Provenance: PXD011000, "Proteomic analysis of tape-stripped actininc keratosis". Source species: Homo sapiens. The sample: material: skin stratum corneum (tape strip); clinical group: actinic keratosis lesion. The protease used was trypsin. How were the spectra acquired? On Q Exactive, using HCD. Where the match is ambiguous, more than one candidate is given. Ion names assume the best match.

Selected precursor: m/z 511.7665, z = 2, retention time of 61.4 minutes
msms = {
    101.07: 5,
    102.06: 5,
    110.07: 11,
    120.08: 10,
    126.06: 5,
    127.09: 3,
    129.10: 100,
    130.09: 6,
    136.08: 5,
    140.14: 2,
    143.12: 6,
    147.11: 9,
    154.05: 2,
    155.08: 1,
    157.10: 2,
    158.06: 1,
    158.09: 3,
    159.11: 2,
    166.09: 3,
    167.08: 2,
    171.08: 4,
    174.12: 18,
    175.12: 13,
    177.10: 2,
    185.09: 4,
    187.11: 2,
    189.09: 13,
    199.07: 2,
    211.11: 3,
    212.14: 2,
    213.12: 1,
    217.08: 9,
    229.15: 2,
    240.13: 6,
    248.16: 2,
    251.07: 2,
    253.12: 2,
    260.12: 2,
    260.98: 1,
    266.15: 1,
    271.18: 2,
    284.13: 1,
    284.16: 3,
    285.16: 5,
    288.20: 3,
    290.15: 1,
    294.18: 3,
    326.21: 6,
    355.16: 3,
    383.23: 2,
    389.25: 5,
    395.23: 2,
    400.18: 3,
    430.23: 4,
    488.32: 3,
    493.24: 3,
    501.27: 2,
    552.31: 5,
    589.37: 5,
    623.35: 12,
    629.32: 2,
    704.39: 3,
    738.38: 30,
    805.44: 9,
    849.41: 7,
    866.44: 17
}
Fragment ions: 175.12 y1, 288.20 y2, 389.25 y3, 552.31 y4, 623.35 y5, 738.38 y6, 866.44 y7, 157.10 b1, 285.16 b2, 400.18 b3, 158.09 y1-NH3, 271.18 y2-NH3, 849.41 y7-NH3, 129.10 a1, 101.07 imm. Q, 136.08 imm. Y
Best match: (+57.02)-VQDAYTLR
Estimated confidence: 90%
Molecular formula: C44H71N13O15
Bonds covered: 7 of 7
Taxon: Homo sapiens
Neutral mass: 1021.518 Da